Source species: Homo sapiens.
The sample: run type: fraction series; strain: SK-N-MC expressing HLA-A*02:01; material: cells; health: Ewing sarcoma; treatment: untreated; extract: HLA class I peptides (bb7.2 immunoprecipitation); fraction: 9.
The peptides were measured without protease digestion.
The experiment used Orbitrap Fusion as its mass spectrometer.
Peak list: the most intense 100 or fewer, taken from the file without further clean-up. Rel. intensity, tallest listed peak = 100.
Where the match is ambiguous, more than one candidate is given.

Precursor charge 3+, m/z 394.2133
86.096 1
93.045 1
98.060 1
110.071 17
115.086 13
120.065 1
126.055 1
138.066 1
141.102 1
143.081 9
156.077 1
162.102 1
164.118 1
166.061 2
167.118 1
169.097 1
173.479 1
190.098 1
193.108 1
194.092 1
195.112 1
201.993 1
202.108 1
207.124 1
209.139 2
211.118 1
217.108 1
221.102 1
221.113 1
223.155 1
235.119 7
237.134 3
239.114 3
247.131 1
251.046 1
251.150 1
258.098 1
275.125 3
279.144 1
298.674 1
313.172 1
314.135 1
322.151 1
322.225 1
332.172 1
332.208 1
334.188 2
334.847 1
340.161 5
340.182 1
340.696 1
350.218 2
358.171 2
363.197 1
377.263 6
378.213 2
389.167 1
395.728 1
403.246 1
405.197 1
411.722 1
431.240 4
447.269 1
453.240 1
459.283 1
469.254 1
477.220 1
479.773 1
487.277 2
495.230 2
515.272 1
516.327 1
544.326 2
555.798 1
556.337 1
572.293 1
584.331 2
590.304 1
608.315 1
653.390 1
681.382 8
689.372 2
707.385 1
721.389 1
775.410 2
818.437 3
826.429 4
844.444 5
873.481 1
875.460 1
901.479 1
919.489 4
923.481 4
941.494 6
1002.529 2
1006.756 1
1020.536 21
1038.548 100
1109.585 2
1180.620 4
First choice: AAPPHVIHHTT, probability 0.99
Modified residues: none
Calculated monoisotopic mass: 1179.6149 Da
Error: +2.7 ppm
Explained intensity: 84%
Backbone bonds with an ion: 10 of 10
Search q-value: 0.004
From protein: Myelin-associated neurite-outgrowth inhibitor (FAM168B, A1KXE4)
Protein's organism: Homo sapiens
Observed mass: 1179.618 Da
Identified fragments: [(86.10, "Imm-L/I"), (110.07, "Imm-H"), (115.09, "a2"), (120.07, "y1"), (141.10, "internal-AP-CO"), (143.08, "b2"), (167.12, "internal-PP-CO"), (169.10, "internal-AP"), (195.11, "internal-PP"), (207.12, "internal-PH-CO"), (209.14, "internal-HV-CO"), (221.11, "y2"), (223.16, "internal-IH-CO"), (235.12, "internal-PH"), (237.13, "internal-HV"), (239.11, "y4-H2O(2+)"), (247.13, "internal-HH-CO"), (251.15, "internal-IH"), (275.13, "internal-HH"), (332.17, "internal-PPH"), (334.19, "internal-PHV"), (340.16, "y3-H2O"), (350.22, "internal-HVI"), (358.17, "y3"), (431.24, "internal-PPHV"), (447.27, "internal-PHVI"), (477.22, "y4-H2O"), (487.28, "internal-HVIH"), (495.23, "y4"), (544.33, "internal-PPHVI"), (584.33, "internal-PHVIH"), (590.30, "y5-H2O"), (608.32, "y5"), (681.38, "internal-PPHVIH"), (689.37, "y6-H2O"), (707.39, "y6"), (721.39, "internal-PHVIHH"), (826.43, "y7-H2O"), (844.44, "y7"), (923.48, "y8-H2O"), (941.49, "y8"), (1020.54, "y9-H2O"), (1038.55, "y9"), (1109.59, "y10"), (1180.62, "p")]